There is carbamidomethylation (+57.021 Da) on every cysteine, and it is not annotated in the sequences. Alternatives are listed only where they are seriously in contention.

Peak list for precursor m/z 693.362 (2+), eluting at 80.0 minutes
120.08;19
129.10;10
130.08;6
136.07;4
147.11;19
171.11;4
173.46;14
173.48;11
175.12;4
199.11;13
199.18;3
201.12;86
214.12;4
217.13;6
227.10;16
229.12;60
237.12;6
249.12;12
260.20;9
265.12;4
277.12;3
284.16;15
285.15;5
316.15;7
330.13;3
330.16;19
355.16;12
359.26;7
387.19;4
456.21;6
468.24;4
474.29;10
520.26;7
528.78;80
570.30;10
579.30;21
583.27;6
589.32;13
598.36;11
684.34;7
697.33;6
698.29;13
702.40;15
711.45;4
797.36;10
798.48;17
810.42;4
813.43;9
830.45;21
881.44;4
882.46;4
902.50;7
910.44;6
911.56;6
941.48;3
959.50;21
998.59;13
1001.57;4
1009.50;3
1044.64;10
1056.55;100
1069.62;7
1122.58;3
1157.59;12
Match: DLTPEQLDDVLK
Conf.: secure
Mods: none; Explained intensity: 72%; Bonds covered: 10 of 11; Order not fixed by the main ion series: D1-L2
Peak assignments: 129.10 y1-H2O | 130.08 y1-NH3 | 147.11 y1 | 171.11 TP-CO internal | 199.11 TP internal | 201.12 a2 | 227.10 PE internal | 229.12 b2 | 260.20 y2 | 330.13 DDV internal | 330.16 b3 | 355.16 PEQ internal | 359.26 y3 | 456.21 TPEQ internal | 468.24 PEQL internal | 474.29 y4 | 520.26 y9-NH3 2+ | 528.78 y9 2+ | 570.30 y10-H2O 2+ | 579.30 y10 2+ | 583.27 PEQLD internal | 589.32 y5 | 684.34 parent-H2O 2+ | 698.29 PEQLDD internal | 702.40 y6 | 813.43 y7-NH3 | 830.45 y7 | 941.48 y8-H2O | 959.50 y8 | 1056.55 y9 | 1157.59 y10

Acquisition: Taxonomy: Labeo rohita. Sample conditions: material: intestine tissue; treatment: vehicle (PBS injection); time: 48 hours post infection. Proteins were proteolysed with trypsin. Recorded with HCD fragmentation (instrument: Orbitrap Fusion).